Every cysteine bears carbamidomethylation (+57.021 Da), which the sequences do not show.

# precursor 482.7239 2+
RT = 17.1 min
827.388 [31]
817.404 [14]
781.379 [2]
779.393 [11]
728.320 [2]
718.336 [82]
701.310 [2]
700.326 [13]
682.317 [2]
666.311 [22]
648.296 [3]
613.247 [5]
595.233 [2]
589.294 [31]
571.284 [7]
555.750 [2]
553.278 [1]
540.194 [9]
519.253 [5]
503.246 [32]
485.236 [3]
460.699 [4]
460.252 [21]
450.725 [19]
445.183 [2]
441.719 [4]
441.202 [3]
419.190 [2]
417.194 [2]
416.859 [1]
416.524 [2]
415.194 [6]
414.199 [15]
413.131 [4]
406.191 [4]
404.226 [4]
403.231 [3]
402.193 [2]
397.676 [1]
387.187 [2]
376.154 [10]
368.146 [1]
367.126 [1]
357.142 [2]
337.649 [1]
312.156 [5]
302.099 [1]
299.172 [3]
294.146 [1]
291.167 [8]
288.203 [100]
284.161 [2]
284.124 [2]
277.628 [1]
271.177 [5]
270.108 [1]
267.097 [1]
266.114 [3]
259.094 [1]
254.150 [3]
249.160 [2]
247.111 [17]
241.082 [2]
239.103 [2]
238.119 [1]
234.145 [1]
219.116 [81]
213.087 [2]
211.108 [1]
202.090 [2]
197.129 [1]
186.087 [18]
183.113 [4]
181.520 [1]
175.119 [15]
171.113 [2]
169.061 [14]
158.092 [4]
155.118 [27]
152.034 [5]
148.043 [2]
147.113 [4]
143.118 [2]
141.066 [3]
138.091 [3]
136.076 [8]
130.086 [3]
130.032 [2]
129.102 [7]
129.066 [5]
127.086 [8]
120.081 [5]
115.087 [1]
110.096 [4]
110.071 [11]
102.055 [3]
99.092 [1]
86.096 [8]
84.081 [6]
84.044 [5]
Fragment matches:
mz,ion
84.044,Imm-E-H2O
86.096,Imm-L/I
102.055,Imm-E
158.092,y1-NH3
175.119,y1
183.113,b2-CH4SO
219.116,a2
241.082,internal-EE-H2O
247.111,b2
259.094,internal-EE
271.177,y2-NH3
288.203,y2
302.099,internal-EGD
312.156,b3-CH4SO
376.154,b3
403.231,y3
441.202,b4-CH4SO
450.725,precursor-CH4SO 2+
460.252,y4
571.284,y5-H2O
589.294,y5
613.247,b6-CH4SO
700.326,y6-H2O
701.310,y6-NH3
718.336,y6
817.404,y7
Putative peptide: M(+15.99)VEEGDLR
ID confidence: secure, 99%
Formula: C38H65N11O16S
Backbone bonds with an ion: 7 of 7
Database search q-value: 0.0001
Source protein: Geranylgeranyl diphosphate reductase, chloroplastic (KIW84_041657, A0A9D4XD85)
Position in protein: 365-372
Stretches of unproven order: none

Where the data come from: Sample source (organism): Lathyrus oleraceus. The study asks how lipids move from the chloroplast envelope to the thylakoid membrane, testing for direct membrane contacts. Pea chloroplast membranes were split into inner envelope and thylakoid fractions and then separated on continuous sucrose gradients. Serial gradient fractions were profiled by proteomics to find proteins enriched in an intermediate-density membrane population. Recorded for this sample: material: chloroplast membrane fraction; extract: sucrose gradient membrane fraction, in-gel tryptic digest. The sample was digested using trypsin. Spectra were acquired on Orbitrap Eclipse.